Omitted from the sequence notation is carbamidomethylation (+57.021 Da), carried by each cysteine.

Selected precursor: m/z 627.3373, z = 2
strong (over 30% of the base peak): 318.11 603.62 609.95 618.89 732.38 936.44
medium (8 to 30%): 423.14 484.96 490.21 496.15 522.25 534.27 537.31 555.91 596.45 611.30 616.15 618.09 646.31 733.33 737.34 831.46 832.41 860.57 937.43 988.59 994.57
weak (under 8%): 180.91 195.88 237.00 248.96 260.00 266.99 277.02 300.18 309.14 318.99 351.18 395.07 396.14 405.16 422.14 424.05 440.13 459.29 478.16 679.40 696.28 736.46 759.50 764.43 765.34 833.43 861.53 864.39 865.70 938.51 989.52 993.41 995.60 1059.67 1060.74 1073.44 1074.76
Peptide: VSVHVIEGDHR(+6)
Match confidence: 0.99
Modifications: a heavy SILAC label on R11 | Precursor error: -1.5 ppm | Explained intensity: 37% | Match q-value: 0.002 | Protein match: Fatty acid synthase (FASN, P49327) | Position in protein: 2472-2482 | Observed mass: 1252.660 Da
Fragment matches:
y2+ 318.11
b9+ 936.44
y6+ 732.38
y8++ 484.96
y7+ 831.46
b9+ M+1 937.43
b5+ 522.25
prec-H2O++ 618.09
y6+ M+1 733.33
y9++ 534.27
y4+ 490.21
b10++ 537.31
y7+ M+1 832.41
b4+ 423.14
b10+ 1073.44
b7+ 764.43
b4-H2O+ 405.16
a7+ 736.46
y2-H2O+ 300.18
b4+ M+1 424.05

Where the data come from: The biological material was derived from Homo sapiens. Affinity purification of GFP-tagged H/ACA RNP proteins (NAF1, NHP2, GAR1) from inducible HEK293 cells with SILAC labelling against control cells without the tagged protein. The aim is to map the interactome and the assembly intermediates of box H/ACA RNPs. The sample: strain: Flp-In T-REx 293; material: cells; time: 3 h induction. Protease: trypsin. Analysis was carried out on LTQ Orbitrap Elite. Expect fragment mass errors of up to 0.5 m/z.